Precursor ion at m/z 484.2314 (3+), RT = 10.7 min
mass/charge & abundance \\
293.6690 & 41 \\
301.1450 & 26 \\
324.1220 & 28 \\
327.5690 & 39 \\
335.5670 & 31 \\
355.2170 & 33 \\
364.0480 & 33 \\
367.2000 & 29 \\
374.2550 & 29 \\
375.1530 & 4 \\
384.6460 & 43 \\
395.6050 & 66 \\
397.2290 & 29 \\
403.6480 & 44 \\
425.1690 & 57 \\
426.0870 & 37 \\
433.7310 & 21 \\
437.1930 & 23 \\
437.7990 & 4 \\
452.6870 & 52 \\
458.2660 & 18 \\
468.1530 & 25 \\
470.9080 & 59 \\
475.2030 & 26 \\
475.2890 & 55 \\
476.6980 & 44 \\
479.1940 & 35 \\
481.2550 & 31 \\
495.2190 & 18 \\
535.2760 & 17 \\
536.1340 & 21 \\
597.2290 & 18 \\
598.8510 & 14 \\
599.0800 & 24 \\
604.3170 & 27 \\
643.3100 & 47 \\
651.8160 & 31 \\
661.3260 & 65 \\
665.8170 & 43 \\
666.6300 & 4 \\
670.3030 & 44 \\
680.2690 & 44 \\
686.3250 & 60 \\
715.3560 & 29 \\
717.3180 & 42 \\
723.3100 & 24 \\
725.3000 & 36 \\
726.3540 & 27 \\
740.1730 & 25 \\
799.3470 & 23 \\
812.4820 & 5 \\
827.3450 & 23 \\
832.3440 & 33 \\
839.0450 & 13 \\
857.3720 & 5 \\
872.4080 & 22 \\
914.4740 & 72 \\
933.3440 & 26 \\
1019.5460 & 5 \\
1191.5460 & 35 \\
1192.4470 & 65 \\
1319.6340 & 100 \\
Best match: MKDDVEEETKAR
Certainty: 0.90
Molecular formula: C58H99N17O24S; Monoisotopic mass: 1449.6770 Da; Cleavages seen: 5 of 11
Annotated peaks:
293.6690: y5-H2O^2+
367.2000: y6^2+
374.2550: y3
458.2660: y4-NH3
481.2550: y8^2+
651.8160: y11-NH3^2+
1191.5460: y10
1319.6340: y11

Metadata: This sample is of Flavobacterium johnsoniae origin. Digested with trypsin. MS used: timsTOF Pro.